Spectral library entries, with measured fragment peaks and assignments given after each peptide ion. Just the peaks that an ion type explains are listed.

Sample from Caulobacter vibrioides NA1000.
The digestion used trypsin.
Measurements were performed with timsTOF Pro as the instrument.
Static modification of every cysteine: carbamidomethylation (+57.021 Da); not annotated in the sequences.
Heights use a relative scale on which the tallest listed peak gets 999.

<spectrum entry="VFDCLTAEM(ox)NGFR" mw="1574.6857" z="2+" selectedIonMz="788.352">
<mz_array>219.147 247.139 248.069 263.103 276.063 357.157 362.169 375.171 379.209 423.132 446.210 490.199 493.248 494.207 522.205 527.759 536.213 599.249 607.289 635.285 640.289 705.330 706.815 738.810 769.328 776.370 840.365 877.416 923.410 924.405 941.412 1054.502 1196.526 1214.536 1329.556 1575.697</mz_array>
<intensity_array>103 137 143 110 102 144 145 43 201 386 57 81 77 177 218 70 174 67 179 199 322 253 62 108 631 211 796 411 68 92 999 171 130 133 227 408</intensity_array>
<ann>"a2" "b2" "internal DC-CO" "internal FD" "internal DC" "internal CLT-H2O" "b3" "internal CLT" "y3" "internal FDC" "internal CLTA" "internal DCLT" "y4" "a4" "b4" "y9²⁺" "internal FDCL" "y10-NH3²⁺" "a5" "b5" "y5" "y6-CH4SO" "y12-CH4SO²⁺" "y12²⁺" "y6" "y7-CH4SO" "y7" "y8-CH4SO" "y8-H2O" "y8-NH3" "y8" "y9" "y10-H2O" "y10" "y11" "parent"</ann>
</spectrum>
Match confidence: 0.98

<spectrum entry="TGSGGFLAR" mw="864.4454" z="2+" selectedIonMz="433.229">
<mz_array>246.109 246.159 359.240 424.230 506.312 563.329 603.325 620.352 689.367 707.382 746.394 764.407</mz_array>
<intensity_array>26 33 126 29 134 352 35 999 73 596 28 743</intensity_array>
<ann>"b3" "y2" "y3" "parent-H2O²⁺" "y4" "y5" "y6-NH3" "y6" "y7-H2O" "y7" "y8-H2O" "y8"</ann>
</spectrum>
Match confidence: 0.99

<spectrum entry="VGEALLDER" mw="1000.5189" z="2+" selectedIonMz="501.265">
<mz_array>286.139 304.161 357.181 419.189 423.220 442.263 470.267 492.257 532.270 583.347 628.339 645.353 716.393 827.412 845.440 884.448 885.427 902.455</mz_array>
<intensity_array>91 539 25 349 26 29 23 29 618 24 24 987 735 23 201 50 39 999</intensity_array>
<ann>"b3" "y2" "b4" "y3" "y7²⁺" "a5" "b5" "parent-H2O²⁺" "y4" "b6" "y5-NH3" "y5" "y6" "b8" "y7" "y8-H2O" "y8-NH3" "y8"</ann>
</spectrum>
Match confidence: 0.99

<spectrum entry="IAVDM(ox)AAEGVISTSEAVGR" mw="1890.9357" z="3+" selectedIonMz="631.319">
<mz_array>232.144 258.107 331.211 362.138 399.224 402.248 482.265 509.773 531.290 546.258 617.302 618.319 688.333 701.356 719.367 788.385 806.401 817.375 856.380 874.399 901.480 909.472 919.484 955.462 973.466 1075.582</mz_array>
<intensity_array>40 77 105 45 57 146 35 35 285 112 110 541 164 59 605 60 999 40 38 626 39 46 289 52 215 58</intensity_array>
<ann>"y2" "internal AEG" "y3" "internal VDM(ox)" "b4" "y4" "b5-CH4SO" "y10²⁺" "y5" "b5" "b6" "y6" "b7" "y7-H2O" "y7" "y8-H2O" "y8" "b8" "b9-H2O" "b9" "y9-H2O" "b10-CH4SO" "y9" "b10-H2O" "b10" "y11"</ann>
</spectrum>
Match confidence: 0.99